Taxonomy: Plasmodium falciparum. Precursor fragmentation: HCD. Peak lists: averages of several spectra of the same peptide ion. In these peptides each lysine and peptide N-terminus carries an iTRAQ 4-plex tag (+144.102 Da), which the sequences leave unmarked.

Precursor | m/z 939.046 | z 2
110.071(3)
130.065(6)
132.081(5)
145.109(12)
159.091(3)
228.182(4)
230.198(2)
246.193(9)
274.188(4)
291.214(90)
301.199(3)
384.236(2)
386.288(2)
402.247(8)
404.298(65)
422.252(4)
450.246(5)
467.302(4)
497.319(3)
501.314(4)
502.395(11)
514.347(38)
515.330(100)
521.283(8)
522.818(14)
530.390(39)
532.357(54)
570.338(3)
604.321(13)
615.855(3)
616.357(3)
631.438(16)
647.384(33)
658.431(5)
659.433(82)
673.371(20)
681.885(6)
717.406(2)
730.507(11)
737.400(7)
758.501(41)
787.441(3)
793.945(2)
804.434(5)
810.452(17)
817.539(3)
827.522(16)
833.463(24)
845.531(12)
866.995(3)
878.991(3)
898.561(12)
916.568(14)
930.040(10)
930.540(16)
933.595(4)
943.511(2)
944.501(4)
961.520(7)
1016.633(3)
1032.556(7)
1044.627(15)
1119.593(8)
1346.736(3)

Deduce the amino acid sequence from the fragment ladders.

The precursor sits at m/z 939.046 with charge 2+, so the neutral mass is 1876.077 Da.

Start at 19.018 (water plus a proton) and follow the y series from the C-terminus:
y1 291.214: +272.196 = K(+144.10)
y2 404.298: +113.084 = L/I
y3 532.357: +128.059 = Q
y4 647.384: +115.027 = D
y5 833.463: +186.079 = W
y6 961.520: +128.057 = Q
y7 1032.556: +71.036 = A
y8 1119.593: +87.037 = S
From the last y ion to the intact peptide (MH+): 757.49 = a stretch of undetermined residues

Reading from the N-terminal end, the b series starts at a proton (1.007):
b2 530.390: +529.383 = a gap that may be K(+144.10) + L/I, after taking off the terminal +144.10 (this step gives no order)
b3 659.433: +129.043 = E
b4 758.501: +99.068 = V
b5 845.531: +87.030 = S
b6 916.568: +71.037 = A
b7 1044.627: +128.059 = Q

These steps get as far as {529.383}EVSAQWDQLK, leaving the gaps open. Each L may be isoleucine.

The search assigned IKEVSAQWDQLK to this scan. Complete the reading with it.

529.383 = (+144.10)-IK(+144.10) (calculated 529.383)
The whole peptide comes to 1876.078 Da, against 1876.077 measured.

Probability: 99%
Marked peaks: cleaved tag at 145.109, imm(W) at 159.091, a(1) at 230.198, y(1)-NH3 at 274.188, y(1) at 291.214, int KE-H2O at 384.236, y(2)-H2O at 386.288, int KE at 402.247, y(2) at 404.298, int KEV at 501.314, a(2) at 502.395, y(3)-H2O at 514.347, y(3)-NH3 at 515.330, b(7)++ at 522.818, b(2) at 530.390, y(3) at 532.357, b(8)++ at 615.855, b(8)++ 13C at 616.357, a(3) at 631.438, y(4) at 647.384, b(3) at 659.433, b(9)++ at 673.371, a(4) at 730.507, b(10)++ at 737.400, b(4) at 758.501, b(11)++ at 793.945, y(11)++ at 810.452, a(5) at 817.539, b(5)-H2O at 827.522, y(5) at 833.463, b(5) at 845.531, b(6)-H2O at 898.561, b(6) at 916.568, p-H2O++ at 930.040, p-NH3++ at 930.540, y(6)-H2O at 943.511, y(6)-NH3 at 944.501, y(6) at 961.520, a(7) at 1016.633, y(7) at 1032.556, b(7) at 1044.627, y(8) at 1119.593